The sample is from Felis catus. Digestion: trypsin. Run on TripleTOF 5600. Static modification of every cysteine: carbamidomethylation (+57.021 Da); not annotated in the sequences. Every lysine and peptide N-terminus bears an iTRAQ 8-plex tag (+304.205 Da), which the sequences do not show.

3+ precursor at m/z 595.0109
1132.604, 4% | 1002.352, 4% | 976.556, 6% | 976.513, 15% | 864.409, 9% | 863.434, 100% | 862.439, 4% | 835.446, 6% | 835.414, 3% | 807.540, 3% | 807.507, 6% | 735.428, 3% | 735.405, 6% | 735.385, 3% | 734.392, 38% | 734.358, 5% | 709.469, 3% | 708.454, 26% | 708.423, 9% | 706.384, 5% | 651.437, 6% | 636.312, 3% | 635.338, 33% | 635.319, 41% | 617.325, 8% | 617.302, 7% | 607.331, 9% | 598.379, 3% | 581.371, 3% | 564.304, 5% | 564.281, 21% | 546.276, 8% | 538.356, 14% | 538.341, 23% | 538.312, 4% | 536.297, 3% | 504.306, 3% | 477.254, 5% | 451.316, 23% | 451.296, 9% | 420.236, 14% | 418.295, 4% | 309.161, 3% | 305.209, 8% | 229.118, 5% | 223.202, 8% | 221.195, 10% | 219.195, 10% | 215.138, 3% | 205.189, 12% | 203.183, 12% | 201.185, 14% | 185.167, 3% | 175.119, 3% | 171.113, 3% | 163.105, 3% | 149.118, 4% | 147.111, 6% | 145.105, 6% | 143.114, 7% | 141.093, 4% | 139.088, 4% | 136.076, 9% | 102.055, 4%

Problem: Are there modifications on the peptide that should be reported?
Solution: Nope.

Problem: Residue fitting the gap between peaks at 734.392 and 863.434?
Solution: They sit 129.042 apart, and that matches glutamate (E) (residue mass 129.043).

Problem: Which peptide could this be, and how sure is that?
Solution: DGSAVEIVGLSK
Confidence: 0.99

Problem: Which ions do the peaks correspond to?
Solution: y1 = 451.32, y2 = 538.36, y3 = 651.44, y4 = 708.45, y5 = 807.54, b1 = 420.24, b2 = 477.25, b3 = 564.28, b4 = 635.34, b5 = 734.39, b6 = 863.43, b7 = 976.51, b9 = 1132.60, b3-H2O = 546.28, b4-H2O = 617.33, a3 = 536.30, a4 = 607.33, a6 = 835.45, internal-AV = 171.11, internal-VE = 229.12, imm(E) = 102.06, whole tag = 305.21

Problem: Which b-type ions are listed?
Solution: b1, b2, b3, b4, b5, b6, b7 and b9.

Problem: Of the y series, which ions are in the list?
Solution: y1, y2, y3, y4 and y5.

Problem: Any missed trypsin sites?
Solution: None were missed.